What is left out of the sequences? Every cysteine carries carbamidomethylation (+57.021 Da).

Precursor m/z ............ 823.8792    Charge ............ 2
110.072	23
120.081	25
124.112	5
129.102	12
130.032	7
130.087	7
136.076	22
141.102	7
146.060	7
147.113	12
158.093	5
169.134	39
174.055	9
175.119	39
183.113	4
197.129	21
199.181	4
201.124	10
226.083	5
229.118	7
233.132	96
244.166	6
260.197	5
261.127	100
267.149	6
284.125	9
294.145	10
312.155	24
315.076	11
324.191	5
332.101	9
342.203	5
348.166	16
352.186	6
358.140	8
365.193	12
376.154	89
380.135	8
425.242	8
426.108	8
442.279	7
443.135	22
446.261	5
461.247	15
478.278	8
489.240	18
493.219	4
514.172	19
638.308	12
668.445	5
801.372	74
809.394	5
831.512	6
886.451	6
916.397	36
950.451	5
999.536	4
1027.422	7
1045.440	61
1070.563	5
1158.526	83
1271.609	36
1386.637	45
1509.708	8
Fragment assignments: 175.119: y1; 365.193: y2; 478.278: y3; 638.308: y4; 801.372: y5; 916.397: y6; 1045.440: y7; 1158.526: y8; 1271.609: y9; 1386.637: y10; 261.127: b2; 376.154: b3; 489.240: b4; 158.093: y1-NH3; 348.166: y2-NH3; 461.247: y3-NH3; 1027.422: y7-H2O; 197.129: b2-CH4SO; 312.155: b3-CH4SO; 358.140: b3-H2O; 425.242: b4-CH4SO; 233.132: a2; 201.124: int. LD-CO; 229.118: int. LD; 342.203: int. LDI; 136.076: Y immonium
Candidate: M(ox)LDILEDYCLW(kyn)R
Certainty: high, 90%
Elemental formula: C72H111N17O23S2; Calculated mass: 1645.7480 Da; Intensity explained: 71%; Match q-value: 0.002; Precursor neutral mass: 1645.744 Da

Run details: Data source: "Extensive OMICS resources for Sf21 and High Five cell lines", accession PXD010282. The study's record names Spodoptera frugiperda and Trichoplusia ni. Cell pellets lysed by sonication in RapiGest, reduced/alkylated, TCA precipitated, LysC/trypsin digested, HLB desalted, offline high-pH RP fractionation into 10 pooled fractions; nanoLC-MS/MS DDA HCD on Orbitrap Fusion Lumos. Experimental condition: strain: Sf21; material: cells; extract: tryptic peptides, high pH reversed-phase prefractionated; method: MaxQuant Andromeda peak list, HCD FTMS. Protease used: trypsin. Where isotope peaks gave a fragment's charge, it was converted to its singly charged m/z.